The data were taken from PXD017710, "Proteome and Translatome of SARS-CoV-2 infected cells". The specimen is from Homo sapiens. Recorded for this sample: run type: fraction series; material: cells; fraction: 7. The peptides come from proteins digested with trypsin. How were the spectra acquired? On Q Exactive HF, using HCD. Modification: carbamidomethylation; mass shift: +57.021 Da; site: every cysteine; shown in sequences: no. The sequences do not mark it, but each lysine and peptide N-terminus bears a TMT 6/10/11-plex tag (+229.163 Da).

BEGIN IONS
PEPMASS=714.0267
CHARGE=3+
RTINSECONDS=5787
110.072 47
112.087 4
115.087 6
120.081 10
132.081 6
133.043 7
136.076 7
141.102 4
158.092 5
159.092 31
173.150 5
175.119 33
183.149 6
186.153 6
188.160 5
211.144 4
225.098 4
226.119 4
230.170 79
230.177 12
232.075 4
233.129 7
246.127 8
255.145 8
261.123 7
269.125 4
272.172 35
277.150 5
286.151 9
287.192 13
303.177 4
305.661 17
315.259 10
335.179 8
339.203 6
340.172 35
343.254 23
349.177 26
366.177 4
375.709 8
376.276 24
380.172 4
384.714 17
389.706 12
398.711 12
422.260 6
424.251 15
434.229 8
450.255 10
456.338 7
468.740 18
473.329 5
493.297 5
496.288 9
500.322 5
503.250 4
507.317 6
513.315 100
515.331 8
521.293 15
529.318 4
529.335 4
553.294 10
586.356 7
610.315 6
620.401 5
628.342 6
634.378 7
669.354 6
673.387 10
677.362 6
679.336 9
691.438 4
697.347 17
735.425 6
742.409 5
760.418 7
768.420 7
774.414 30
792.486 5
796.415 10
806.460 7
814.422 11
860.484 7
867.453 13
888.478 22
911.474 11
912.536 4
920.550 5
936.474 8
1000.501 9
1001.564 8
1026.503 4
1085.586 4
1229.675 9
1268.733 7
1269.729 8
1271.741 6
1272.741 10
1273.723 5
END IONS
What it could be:
#1 GHEGSVACLWWDPIQR 99%
Molecular formula: C93[13C]4H143N26[15N]O26S | Error: +2.8 ppm | Backbone bonds with an ion: 13 of 15 | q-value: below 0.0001 | From protein: WD repeat and FYVE domain-containing protein 1 (WDFY1, Q8IWB7) | Position in protein: 197-212 | Precursor neutral mass: 2139.058 Da | Order not shown by the fragments: C8-L9, P13-I14
What each peak is:
ion	m/z
y1 +R	175.119
y2 +Q	303.177
y4 +PI	513.315
y5 +D	628.342
y6 +W	814.422
y7 +W	1000.501
b1 +G	287.192
b2 +H	424.251
b3 +E	553.294
b3^2	277.150
b4 +G	610.315
b4^2	305.661
b5 +S	697.347
b5^2	349.177
b6 +V	796.415
b6^2	398.711
b7 +A	867.453
b7^2	434.229
y1-17	158.092
y2-17	286.151
y4-17	496.288
b5-18	679.336
b5-18^2	340.172
b6-18^2	389.706
a5	669.354
a6	768.420
int. PI-28	183.149
int. PI	211.144
int. AC	232.075
int. PIQ	339.203
imm. H	110.072
imm. R-17	112.087
imm. C(cam)	133.043
imm. W	159.092
cleaved tag	230.170